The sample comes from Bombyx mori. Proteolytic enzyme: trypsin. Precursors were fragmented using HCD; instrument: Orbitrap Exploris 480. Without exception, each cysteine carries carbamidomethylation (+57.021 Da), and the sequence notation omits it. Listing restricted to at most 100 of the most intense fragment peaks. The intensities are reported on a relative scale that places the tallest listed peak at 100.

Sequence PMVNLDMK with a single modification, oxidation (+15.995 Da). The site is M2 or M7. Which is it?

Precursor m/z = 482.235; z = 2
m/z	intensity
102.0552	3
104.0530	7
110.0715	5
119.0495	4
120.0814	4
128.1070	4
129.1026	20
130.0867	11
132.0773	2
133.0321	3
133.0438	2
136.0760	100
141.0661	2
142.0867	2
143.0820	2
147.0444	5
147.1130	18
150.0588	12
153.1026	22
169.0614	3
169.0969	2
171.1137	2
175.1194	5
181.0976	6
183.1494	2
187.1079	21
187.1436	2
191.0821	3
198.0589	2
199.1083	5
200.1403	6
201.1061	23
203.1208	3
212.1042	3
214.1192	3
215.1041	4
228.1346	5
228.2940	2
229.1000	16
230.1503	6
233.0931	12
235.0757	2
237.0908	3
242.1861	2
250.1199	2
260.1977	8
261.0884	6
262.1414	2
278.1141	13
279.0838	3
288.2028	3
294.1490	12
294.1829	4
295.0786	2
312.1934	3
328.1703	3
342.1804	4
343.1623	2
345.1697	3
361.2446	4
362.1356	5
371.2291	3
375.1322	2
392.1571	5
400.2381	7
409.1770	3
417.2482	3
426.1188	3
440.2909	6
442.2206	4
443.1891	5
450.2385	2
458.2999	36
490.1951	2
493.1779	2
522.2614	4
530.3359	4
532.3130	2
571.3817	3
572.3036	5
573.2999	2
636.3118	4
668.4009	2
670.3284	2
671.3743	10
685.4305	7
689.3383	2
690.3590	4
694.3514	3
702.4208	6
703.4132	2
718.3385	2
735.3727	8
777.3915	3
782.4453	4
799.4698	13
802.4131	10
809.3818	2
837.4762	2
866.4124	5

When tested against b2 at 229.1000, y2 at 294.1490 and y6 at 735.3727, the placement at M7 holds and the placement at M2 does not. Site = M7; peptide = PMVNLDM(+15.99)K.

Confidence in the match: confident
Peak assignments:
imm(M)	104.05
y1-H2O	129.10
y1-NH3	130.09
y1	147.11
a2	201.11
b2	229.10
y2-CH4SO	230.15
y2	294.15
b3	328.17
y3	409.18
b4	442.22
prec-CH4SO++	450.24
y4	522.26
y5-CH4SO	572.30
y5	636.31
b6	670.33
y6-CH4SO	671.37
y6-NH3	718.34
y6	735.37
y7-CH4SO	802.41
y7	866.41